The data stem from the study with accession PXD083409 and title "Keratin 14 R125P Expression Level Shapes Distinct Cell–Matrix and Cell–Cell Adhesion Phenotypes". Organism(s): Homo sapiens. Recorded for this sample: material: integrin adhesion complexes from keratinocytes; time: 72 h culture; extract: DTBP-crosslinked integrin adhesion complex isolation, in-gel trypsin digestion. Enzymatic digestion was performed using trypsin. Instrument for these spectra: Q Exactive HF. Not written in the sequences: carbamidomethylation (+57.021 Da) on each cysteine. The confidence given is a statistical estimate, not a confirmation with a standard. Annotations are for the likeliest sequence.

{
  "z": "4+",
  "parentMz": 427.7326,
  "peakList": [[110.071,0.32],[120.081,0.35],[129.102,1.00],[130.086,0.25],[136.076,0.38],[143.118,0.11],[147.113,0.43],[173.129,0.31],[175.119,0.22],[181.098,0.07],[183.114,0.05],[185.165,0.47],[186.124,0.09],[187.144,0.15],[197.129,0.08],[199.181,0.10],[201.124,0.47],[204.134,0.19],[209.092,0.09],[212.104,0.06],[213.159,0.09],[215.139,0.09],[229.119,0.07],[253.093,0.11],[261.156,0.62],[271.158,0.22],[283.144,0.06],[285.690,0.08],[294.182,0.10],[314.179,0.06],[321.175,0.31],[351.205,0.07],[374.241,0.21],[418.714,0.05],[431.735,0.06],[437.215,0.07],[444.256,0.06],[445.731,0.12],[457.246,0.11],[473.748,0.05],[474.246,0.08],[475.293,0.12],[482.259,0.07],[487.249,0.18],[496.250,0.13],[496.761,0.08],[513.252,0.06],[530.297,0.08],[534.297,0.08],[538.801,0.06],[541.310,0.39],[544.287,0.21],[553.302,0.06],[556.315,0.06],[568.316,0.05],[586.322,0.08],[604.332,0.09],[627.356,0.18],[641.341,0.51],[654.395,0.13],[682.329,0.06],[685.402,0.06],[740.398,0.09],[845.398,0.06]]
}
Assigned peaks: 147.113 (y1 +K), 204.134 (y2 +G), 261.156 (y3 +G), 374.241 (y4 +L), 475.293 (y5 +T), 604.332 (y6 +E), 568.316 (b4), 445.731 (b7++ +HGQ), 496.250 (b8++ +T), 129.102 (y1-H2O), 130.086 (y1-NH3), 186.124 (y2-H2O), 586.322 (y6-H2O), 437.215 (b7-NH3++), 487.249 (b8-H2O++), 544.287 (b9-NH3++), 110.071 (imm H), 136.076 (imm Y)
Possible peptides:
- KYLYHGQTLETLGGK: confident
Modifications: none
Molecular formula: C78H122N20O23
Calculated mass: 1706.8992 Da
Precursor mass error: +1.2 ppm
Matched intensity: 42%
Bond coverage: 9 of 14
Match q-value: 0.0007
Protein match: Transforming growth factor-beta-induced protein ig-h3 (TGFBI, Q15582)
Location: 447-461
Protein's organism: Homo sapiens
Precursor neutral mass: 1706.901 Da